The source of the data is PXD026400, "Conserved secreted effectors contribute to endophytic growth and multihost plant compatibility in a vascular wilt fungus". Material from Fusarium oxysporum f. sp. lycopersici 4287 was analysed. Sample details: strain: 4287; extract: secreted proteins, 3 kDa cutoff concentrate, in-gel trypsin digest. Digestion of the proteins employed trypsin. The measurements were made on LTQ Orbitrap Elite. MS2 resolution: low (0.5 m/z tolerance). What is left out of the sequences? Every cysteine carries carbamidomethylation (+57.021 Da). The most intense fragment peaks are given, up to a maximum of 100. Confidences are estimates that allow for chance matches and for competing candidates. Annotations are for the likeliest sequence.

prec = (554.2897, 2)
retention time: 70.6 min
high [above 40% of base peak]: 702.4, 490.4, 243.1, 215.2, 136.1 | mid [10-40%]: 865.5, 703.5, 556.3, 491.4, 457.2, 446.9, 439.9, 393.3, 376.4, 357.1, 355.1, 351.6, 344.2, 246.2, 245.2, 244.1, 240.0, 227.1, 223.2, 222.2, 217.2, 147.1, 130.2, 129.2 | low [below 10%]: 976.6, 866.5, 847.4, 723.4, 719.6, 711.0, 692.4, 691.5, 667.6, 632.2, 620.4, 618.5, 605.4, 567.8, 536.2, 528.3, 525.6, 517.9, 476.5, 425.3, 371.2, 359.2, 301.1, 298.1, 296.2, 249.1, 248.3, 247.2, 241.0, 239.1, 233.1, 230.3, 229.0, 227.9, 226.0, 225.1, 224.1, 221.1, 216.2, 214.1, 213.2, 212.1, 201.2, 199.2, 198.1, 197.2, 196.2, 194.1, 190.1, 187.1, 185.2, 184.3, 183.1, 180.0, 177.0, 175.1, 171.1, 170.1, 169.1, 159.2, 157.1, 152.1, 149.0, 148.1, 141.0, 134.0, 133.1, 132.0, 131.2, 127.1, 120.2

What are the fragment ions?
y1: 147.1
y2: 246.2
y3: 393.3
y4: 490.4
y5: 605.4
y6: 702.4
y7: 865.5
b2: 243.1
y1-18: 129.2
y1-17: 130.2
a2: 215.2
imm(Y): 136.1
y4 iso1: 491.4
y6 iso1: 703.5
y7 iso1: 866.5

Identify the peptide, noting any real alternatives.
- LEYPDPFVK (confident, 99%)

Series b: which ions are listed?
b2.

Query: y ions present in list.
y1, y2, y3, y4, y5, y6 and y7.

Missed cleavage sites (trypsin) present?
Missed sites: 0.